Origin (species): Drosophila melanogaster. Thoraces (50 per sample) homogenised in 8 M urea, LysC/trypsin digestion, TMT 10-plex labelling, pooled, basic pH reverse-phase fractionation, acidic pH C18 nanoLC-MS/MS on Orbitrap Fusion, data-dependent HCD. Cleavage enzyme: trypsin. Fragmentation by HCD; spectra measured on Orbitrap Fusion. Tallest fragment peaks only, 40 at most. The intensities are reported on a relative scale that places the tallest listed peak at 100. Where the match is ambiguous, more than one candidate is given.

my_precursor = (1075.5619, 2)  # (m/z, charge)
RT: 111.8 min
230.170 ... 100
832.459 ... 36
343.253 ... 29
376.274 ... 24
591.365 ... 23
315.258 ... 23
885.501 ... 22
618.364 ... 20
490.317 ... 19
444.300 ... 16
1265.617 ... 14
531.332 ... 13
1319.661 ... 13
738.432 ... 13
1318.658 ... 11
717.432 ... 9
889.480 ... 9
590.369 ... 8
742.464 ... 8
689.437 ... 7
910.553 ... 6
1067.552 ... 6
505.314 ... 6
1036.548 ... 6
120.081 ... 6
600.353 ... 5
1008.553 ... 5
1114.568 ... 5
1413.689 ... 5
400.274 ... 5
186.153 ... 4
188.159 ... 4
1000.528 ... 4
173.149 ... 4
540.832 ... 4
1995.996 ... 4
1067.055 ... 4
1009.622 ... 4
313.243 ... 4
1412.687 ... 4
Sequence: [TMT6plex]-LTSSVDGFNDFFTNK[TMT6plex], high, 99%
PTMs: a TMT 6/10/11-plex tag on the N-terminus and a TMT 6/10/11-plex tag on K15; Formula: C92[13C]8H150N20[15N]2O30; Precursor error: -0.2 ppm; Matched intensity: 90%; Bonds covered: 14 of 14; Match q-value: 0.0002; Observed mass: 2149.109 Da; Residues whose order the peaks leave open: none
Annotation: 120.08 F immonium; 230.17 whole tag; 315.26 a1; 343.25 b1; 376.27 y1; 444.30 b2; 490.32 y2; 531.33 b3; 590.37 a4; 591.37 y3; 600.35 b4-H2O; 618.36 b4; 689.44 a5; 717.43 b5; 738.43 y4; 832.46 b6; 885.50 y5; 889.48 b7; 1000.53 y6; 1008.55 a8; 1036.55 b8; 1067.06 precursor-NH3^2; 1067.55 precursor-NH3^2 iso1; 1114.57 y7; 1265.62 b10; 1318.66 y9; 1319.66 y9 iso1; 1412.69 b11; 1413.69 b11 iso1